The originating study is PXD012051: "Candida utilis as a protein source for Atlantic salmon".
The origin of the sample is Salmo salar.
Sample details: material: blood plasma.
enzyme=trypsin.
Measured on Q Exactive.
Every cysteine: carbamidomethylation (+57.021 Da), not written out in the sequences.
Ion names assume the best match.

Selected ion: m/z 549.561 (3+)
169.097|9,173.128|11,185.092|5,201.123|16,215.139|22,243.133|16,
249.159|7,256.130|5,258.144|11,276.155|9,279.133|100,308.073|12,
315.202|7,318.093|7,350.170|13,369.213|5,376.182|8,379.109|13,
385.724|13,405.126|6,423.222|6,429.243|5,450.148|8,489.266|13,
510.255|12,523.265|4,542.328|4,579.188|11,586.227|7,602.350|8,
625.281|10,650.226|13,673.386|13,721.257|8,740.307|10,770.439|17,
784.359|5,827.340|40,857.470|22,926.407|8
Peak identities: 258.144 y(2)-18 | 276.155 y(2) | 308.073 b(2) | 318.093 int SDD | 379.109 b(3) | 405.126 int SDDS | 423.222 y(3) | 450.148 b(4) | 510.255 y(4) | 579.188 b(5) | 586.227 b(6)-64 | 625.281 y(5) | 650.226 b(6) | 721.257 b(7) | 740.307 y(6) | 827.340 y(7) | 926.407 y(8)
Best hit: M(ox)CAAEAAVSDDSFEK [0.99]
Bonds covered: 12 of 14
Protein match: Albumin 1 (alb1, P21848)
Location: 413-427
Organism: Salmo salar
Measured neutral mass: 1645.661 Da
Order not shown by the fragments: M1-C2, E14-K15
Probably co-isolated: LESPAIINDK (2+), giving 243.133 b(2) | 376.182 y(3) | 489.266 y(4) | 602.350 y(5) | 673.386 y(6) | 770.439 y(7) | 857.470 y(8)